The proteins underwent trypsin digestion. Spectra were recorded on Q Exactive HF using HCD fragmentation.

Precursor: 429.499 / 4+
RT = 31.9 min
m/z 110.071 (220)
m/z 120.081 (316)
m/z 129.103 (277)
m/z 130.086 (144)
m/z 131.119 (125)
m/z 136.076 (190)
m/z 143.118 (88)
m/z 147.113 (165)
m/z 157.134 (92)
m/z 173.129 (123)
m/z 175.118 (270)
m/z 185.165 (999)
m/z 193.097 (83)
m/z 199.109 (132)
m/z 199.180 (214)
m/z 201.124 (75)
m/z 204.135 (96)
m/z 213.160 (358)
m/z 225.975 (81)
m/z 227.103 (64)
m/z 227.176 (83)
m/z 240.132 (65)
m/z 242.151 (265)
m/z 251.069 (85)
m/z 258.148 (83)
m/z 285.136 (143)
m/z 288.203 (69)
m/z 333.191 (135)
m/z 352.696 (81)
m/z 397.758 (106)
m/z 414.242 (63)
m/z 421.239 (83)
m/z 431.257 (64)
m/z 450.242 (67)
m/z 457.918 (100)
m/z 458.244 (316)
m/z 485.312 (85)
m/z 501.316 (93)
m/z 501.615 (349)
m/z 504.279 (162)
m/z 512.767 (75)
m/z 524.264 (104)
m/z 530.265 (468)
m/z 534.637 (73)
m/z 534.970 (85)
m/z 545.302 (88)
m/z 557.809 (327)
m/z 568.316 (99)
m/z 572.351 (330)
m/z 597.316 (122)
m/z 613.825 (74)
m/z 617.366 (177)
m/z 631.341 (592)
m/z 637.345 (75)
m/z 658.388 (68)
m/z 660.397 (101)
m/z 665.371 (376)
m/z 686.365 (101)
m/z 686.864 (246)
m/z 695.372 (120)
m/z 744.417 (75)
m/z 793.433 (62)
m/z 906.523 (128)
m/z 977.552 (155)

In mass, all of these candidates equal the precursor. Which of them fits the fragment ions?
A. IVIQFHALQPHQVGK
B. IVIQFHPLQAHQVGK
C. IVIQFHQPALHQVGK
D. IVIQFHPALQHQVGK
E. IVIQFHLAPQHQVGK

IVIQFHALQPHQVGK, listed as A. Matched ions (b and y): 16 for A, 12 for B, 12 for C, 13 for D and 13 for E.

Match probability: 99%
What each peak is: immonium H (110.071) | immonium F (120.081) | y1-H2O (129.103) | y1-NH3 (130.086) | y1 (147.113) | a2 (185.165) | y2 (204.135) | b2 (213.160) | int IQ (242.151) | int FH (285.136) | y6++ (333.191) | y4-NH3 (414.242) | y11+++ (421.239) | y4 (431.257) | y13+++ (501.615) | y14+++ (534.637) | y14+++ 13C (534.970) | y10++ (557.809) | y5 (568.316) | y11++ (631.341) | y6 (665.371) | y12-NH3++ (686.864) | y12++ (695.372) | y7 (793.433) | y8 (906.523) | y9 (977.552)